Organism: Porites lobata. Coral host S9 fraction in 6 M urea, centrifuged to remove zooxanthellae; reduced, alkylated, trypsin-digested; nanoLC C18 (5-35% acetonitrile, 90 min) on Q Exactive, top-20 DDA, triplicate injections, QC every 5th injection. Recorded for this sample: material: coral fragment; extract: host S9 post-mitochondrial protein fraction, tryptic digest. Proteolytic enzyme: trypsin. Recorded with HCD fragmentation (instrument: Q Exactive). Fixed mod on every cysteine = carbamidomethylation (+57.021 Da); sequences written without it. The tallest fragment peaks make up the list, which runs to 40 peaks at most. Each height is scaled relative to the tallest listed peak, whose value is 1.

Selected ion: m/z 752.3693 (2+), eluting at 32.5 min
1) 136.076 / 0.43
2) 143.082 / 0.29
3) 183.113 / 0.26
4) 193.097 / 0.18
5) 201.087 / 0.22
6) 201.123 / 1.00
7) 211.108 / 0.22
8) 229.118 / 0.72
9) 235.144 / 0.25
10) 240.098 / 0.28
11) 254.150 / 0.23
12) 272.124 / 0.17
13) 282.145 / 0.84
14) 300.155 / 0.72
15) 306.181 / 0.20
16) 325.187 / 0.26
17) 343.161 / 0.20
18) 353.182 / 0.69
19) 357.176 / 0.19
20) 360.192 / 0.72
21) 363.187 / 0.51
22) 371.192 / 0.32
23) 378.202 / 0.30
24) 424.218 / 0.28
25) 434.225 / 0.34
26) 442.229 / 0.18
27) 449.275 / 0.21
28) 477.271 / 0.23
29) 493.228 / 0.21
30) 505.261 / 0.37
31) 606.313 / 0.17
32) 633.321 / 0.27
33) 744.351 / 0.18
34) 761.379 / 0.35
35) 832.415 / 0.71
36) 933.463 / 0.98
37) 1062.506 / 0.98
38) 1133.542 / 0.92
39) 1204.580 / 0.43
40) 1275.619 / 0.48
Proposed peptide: EVAAAETAQQAASEK
Match probability: 0.99
Molecular formula: C61H102N18O26
Monoisotopic mass: 1502.7213 Da
Precursor error: +1.8 ppm
Intensity explained: 75%
Cleavages seen: 11 of 14
Species: Porites lobata
Observed mass: 1502.724 Da
Order taken from the database: E1-V2, S13-K15
Peak labels: 143.082 [internal AA], 201.087 [internal AE], 201.123 [a2], 211.108 [b2-H2O], 229.118 [b2], 272.124 [internal AAE], 282.145 [b3-H2O], 300.155 [b3], 343.161 [internal AAAE], 353.182 [b4-H2O], 363.187 [y3], 371.192 [b4], 424.218 [b5-H2O], 434.225 [y4], 442.229 [b5], 505.261 [y5], 633.321 [y6], 744.351 [y7-NH3], 761.379 [y7], 832.415 [y8], 933.463 [y9], 1062.506 [y10], 1133.542 [y11], 1204.580 [y12], 1275.619 [y13]